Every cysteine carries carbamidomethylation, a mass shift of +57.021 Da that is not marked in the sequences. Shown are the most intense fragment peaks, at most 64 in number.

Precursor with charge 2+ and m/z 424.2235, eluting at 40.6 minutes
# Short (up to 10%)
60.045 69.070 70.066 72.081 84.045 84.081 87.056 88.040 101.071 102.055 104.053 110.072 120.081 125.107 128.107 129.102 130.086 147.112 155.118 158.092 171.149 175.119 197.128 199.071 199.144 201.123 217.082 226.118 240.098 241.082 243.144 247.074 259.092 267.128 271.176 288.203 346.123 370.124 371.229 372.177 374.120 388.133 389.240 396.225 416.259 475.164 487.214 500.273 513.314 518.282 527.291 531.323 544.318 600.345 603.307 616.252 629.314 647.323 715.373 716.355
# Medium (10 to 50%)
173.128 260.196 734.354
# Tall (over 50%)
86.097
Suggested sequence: LSEEELK, probable
Mods: none | Intensity explained: 69% | Order taken from the database: none
Ions assigned:
86.10,Imm-L/I
734.35,y6
173.13,a2
260.20,y2
647.32,y5
84.08,Imm-K-NH3
84.05,Imm-E-H2O
147.11,y1
129.10,y1-H2O
201.12,b2
102.06,Imm-E
475.16,internal SEEE
259.09,internal EE
518.28,y4
217.08,internal SE
629.31,y5-H2O
371.23,y3-H2O
389.24,y3
388.13,internal EEE
346.12,internal SEE
130.09,y1-NH3
241.08,internal EE-H2O
60.05,Imm-S
372.18,internal EEL
370.12,internal EEE-H2O
500.27,y4-H2O
199.07,internal SE-H2O

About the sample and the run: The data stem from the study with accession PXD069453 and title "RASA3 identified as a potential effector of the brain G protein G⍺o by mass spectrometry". The sample was obtained from Mus musculus. The study asks whether activated Gαo directly binds effector proteins in the brain. Gαo complexes were immunopurified from mouse brain lysates pretreated with GDP or GTPγS, with control IgG immunoprecipitations as negative controls, in triplicate, and analysed by LC-MS/MS to find proteins enriched with active Gαo. Sample conditions: material: whole brain lysate immunoprecipitate; treatment: control IgG IP; extract: gel plug in-gel tryptic digest. Digestion of the proteins employed trypsin. Spectra were acquired by HCD fragmentation; the instrument was Q Exactive Plus.